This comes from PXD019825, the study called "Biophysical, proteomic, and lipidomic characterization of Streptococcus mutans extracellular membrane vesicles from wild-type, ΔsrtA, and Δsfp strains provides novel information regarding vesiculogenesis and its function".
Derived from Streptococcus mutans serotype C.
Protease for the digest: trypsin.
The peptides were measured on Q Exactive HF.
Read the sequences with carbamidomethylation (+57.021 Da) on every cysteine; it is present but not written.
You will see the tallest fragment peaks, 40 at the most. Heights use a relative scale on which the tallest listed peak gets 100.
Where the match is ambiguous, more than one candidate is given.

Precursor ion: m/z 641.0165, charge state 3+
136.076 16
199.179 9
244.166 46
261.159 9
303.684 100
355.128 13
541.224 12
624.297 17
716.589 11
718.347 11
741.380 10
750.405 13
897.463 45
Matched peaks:
  244.166 y2 +PK
  750.405 y6
  897.463 y7 +F
  741.380 b8
  355.128 b4-H2O
  624.297 b7-H2O
  261.159 internal IF
  136.076 imm(Y)
Possible sequences:
* EGADVLGVVAIFTYELPK: 60%
Measured neutral mass: 1920.028 Da